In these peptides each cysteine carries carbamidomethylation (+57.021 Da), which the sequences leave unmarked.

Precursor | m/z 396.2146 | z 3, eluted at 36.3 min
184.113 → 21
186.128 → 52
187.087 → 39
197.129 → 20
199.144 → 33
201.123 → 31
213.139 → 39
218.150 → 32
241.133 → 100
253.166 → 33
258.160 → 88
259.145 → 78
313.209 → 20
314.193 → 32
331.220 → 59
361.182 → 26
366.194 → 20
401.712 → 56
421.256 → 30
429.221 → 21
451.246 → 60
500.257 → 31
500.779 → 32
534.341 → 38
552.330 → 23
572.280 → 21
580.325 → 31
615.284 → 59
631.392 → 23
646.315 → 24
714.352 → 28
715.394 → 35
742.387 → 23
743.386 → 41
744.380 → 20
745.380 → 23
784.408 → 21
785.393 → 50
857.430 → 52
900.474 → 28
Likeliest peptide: WVVAVDADRR [99%]
Chemical formula: C52H83N17O15; Theoretical neutral mass: 1185.6255 Da; Precursor mass error: -2.9 ppm; Explained intensity: 46%; Stretches of unproven order: V5-D6, A7-D8
Fragment matches: a2 at 258.160, y4(2+) at 259.145, y8(2+) at 451.246, y5-NH3 at 615.284, y2 at 331.220, y7(2+) at 401.712, y7-NH3 at 785.393, int(VV) at 199.144, y9(2+) at 500.779, y2-NH3 at 314.193, y4-NH3 at 500.257, y6-NH3 at 714.352, y3-NH3 at 429.221, y7-H2O at 784.408, y6(2+) at 366.194, y2-H2O at 313.209

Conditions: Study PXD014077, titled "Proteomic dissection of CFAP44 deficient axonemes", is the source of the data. Sample from Leishmania mexicana MHOM/GT/2001/U1103. Cleavage enzyme: trypsin. Peptides were fragmented with HCD and the spectra were recorded on Q Exactive.